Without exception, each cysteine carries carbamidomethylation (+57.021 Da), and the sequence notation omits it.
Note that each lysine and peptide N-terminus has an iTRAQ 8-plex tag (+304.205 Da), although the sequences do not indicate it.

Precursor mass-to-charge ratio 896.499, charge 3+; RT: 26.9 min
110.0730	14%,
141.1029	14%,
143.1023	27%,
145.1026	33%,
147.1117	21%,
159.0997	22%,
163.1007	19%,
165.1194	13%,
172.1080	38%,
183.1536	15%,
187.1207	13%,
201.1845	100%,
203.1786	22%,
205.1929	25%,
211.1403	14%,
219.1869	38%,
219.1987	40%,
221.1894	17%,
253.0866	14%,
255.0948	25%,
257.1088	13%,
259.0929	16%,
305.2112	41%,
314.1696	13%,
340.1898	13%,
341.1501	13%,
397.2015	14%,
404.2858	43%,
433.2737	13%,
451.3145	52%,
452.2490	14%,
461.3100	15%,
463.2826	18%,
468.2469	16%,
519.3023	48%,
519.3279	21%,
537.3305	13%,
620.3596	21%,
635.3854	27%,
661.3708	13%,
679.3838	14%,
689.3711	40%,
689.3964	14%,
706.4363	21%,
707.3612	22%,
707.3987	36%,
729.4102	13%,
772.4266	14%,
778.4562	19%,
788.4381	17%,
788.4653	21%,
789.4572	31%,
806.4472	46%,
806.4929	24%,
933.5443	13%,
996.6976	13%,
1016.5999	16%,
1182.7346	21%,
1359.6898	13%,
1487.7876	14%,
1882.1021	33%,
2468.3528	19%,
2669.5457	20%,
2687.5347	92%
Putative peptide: VDTSVPIEQTMGELKK
Estimated confidence: 99%
Molecular formula: C97[13C]21H203N28[15N]3O36S
Theoretical neutral mass: 2686.5343 Da
Matched intensity: 39%
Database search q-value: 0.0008
Measured neutral mass: 2686.475 Da
Order taken from the database: P6-I7, E8-M11, G12-E13, L14-K15
Assigned peaks: {"whole tag": 305.2112, "internal-PIE": 340.1898, "b1": 404.2858, "y1": 451.3145, "internal-PIEQ": 468.2469, "b2": 519.3023, "b3": 620.3596, "a4": 679.3838, "b4-H2O": 689.3711, "b4": 707.3987, "a5": 778.4562, "b5-H2O": 788.4381, "b5": 806.4472, "y3": 996.6976, "b7": 1016.5999, "y5": 1182.7346, "b11-H2O": 1487.7876, "y11": 1882.1021, "prec": 2687.5347}

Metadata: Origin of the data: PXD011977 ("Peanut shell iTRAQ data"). Sampled organism(s): Arachis hypogaea. Sample details: run type: fraction series; material: shell; extract: high-pH reversed-phase peptide fraction; itraq channels: mixed treatment conditions. Protease used: trypsin. Instrument of acquisition: TripleTOF 5600.